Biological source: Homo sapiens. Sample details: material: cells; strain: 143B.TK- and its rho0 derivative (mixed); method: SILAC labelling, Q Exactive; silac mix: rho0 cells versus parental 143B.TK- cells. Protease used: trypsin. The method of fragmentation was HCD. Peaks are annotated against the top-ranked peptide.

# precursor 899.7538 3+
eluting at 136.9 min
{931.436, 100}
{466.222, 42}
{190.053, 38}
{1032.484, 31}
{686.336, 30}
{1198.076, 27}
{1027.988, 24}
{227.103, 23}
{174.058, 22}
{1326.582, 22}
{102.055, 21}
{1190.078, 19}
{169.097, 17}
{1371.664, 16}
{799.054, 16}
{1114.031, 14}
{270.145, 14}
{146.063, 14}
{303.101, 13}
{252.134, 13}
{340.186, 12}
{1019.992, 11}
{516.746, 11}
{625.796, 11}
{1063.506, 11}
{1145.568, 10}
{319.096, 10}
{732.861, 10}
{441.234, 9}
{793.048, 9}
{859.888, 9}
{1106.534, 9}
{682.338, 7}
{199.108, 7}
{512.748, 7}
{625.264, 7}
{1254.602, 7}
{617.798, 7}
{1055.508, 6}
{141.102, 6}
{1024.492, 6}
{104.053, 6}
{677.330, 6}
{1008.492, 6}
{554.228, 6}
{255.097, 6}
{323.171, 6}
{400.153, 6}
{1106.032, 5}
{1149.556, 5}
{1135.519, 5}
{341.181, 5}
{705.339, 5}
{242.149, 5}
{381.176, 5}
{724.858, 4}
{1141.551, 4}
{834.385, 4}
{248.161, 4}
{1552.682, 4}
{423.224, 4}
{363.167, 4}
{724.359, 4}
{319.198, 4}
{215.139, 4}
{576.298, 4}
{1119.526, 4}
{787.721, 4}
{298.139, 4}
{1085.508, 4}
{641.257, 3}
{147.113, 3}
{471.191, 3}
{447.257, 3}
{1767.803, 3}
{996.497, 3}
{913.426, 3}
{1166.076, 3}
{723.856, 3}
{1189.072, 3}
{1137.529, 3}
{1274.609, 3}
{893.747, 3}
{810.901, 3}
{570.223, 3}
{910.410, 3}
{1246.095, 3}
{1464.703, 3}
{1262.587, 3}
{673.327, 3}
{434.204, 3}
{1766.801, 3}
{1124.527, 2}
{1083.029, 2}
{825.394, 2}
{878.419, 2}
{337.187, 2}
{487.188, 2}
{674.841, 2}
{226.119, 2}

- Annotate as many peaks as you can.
  147.11 (y1), 248.16 (y2), 319.20 (y3), 447.26 (y4), 576.30 (y5), 705.34 (y6), 834.39 (y7), 931.44 (y8), 466.22 (y8^2), 1032.48 (y9), 516.75 (y9^2), 1145.57 (y10), 1274.61 (y11), 1371.66 (y12), 686.34 (y12^2), 1027.99 (y18^2), 1063.51 (y19^2), 1114.03 (y20^2), 1149.56 (y21^2), 1198.08 (y22^2), 799.05 (y22^3), 1262.59 (y23^2), 174.06 (b1), 303.10 (b2), 400.15 (b3), 471.19 (b4), 1326.58 (b12), 1552.68 (b14), 1766.80 (b16), 913.43 (y8-18), 677.33 (y12-18^2), 1166.08 (y22-64^2), 1189.07 (y22-18^2), 554.23 (b5-18), 625.26 (b6-18), 878.42 (b8-18), 146.06 (a1), 893.75 (precursor-18^3), 141.10 (int PA-28), 169.10 (int PA), 199.11 (int TP), 215.14 (int LT), 227.10 (int EP), 252.13 (int PAT-18), 270.15 (int PAT), 298.14 (int EPA), 340.19 (int PEL), 341.18 (int PATA), 441.23 (int PELT), 102.06 (Imm-E), 104.05 (Imm-M), 1767.80 (b16 13C)

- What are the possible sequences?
  [Acetyl]-MEPATAPRPDM[Oxidation]APELTPEEEQATK, 98%